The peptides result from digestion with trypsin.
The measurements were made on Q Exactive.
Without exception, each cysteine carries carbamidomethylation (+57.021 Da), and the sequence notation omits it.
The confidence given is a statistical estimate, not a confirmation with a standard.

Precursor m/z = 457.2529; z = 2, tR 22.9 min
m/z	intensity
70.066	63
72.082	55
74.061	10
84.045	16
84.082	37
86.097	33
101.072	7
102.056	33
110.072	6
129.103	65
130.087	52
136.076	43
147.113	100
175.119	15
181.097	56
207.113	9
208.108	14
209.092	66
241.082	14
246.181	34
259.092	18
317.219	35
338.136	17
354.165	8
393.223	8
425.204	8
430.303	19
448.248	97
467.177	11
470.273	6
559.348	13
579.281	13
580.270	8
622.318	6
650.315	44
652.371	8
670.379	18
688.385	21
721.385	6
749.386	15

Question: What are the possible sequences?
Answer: QPEELAVK
Est. probability: 99%

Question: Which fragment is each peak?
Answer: imm P = 70.07 | imm V = 72.08 | imm E-18 = 84.05 | imm K-17 = 84.08 | imm L/I = 86.10 | a1 = 101.07 | imm E = 102.06 | y1-18 = 129.10 | y1-17 = 130.09 | y1 = 147.11 | b2-18 = 208.11 | b2-17 = 209.09 | internal EE-18 = 241.08 | y2 = 246.18 | internal EE = 259.09 | y3 = 317.22 | b3-17 = 338.14 | y7^2+ = 393.22 | y4 = 430.30 | precursor-18^2+ = 448.25 | b4-17 = 467.18 | y5 = 559.35 | b5-18 = 579.28 | b6-18 = 650.32 | y6-18 = 670.38 | y6 = 688.39 | b7-18 = 749.39

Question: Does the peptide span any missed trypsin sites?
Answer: No missed cleavages.

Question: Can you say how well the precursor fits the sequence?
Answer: Calculated m/z: 457.2531; error: -0.4 ppm.

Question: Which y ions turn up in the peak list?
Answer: y1, y2, y3, y4, y5, y6 and y7.